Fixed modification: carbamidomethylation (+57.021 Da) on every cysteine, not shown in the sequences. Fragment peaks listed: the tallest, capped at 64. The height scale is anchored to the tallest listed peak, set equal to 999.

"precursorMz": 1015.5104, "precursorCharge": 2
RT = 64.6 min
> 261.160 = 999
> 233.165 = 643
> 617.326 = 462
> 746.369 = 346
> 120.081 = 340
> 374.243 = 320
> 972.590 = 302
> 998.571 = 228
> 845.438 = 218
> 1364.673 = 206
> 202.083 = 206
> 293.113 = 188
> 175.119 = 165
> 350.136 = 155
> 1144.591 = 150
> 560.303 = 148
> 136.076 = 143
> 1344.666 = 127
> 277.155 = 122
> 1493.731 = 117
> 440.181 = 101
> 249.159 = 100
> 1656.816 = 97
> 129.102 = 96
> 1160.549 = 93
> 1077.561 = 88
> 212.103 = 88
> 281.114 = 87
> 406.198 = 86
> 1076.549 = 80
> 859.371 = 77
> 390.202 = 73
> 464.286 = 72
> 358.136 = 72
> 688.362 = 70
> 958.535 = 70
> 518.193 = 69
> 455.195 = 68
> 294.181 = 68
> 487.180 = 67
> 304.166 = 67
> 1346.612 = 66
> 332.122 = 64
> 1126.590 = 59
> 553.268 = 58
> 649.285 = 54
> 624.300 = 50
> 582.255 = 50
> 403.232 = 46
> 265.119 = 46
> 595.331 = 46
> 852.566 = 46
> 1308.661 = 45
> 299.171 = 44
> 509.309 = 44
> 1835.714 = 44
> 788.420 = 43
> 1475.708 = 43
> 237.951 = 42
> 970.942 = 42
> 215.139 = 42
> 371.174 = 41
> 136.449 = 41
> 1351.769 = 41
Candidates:
* FLIYEGYEGLVEGGENIK | very high, 99%
PTMs: none | Molecular formula: C94H140N20O30 | Calculated mass: 2029.0044 Da | Bonds covered: 10 of 17 | Measured neutral mass: 2029.006 Da
Peak labels: 560.303: y5 | 617.326: y6 | 746.369: y7 | 845.438: y8 | 958.535: y9 | 1144.591: y11 | 1364.673: y13 | 1493.731: y14 | 261.160: b2 | 374.243: b3 | 129.102: y1-H2O | 1126.590: y11-H2O | 1475.708: y14-H2O | 233.165: a2 | 249.159: int. IY-CO | 265.119: int. YE-CO | 277.155: int. IY | 293.113: int. YE | 332.122: int. YEG-H2O | 350.136: int. YEG | 358.136: int. GGEN | 406.198: int. IYE | 120.081: imm. F | 136.076: imm. Y

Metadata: The sample derives from Homo sapiens. Conditions of this sample: clinical group: histologically normal; time: adult; material: monocytes; extract: basic reversed-phase peptide fractionation; method: basic reversed-phase fractionation, LTQ Orbitrap Elite; fraction: 25. These are HCD spectra.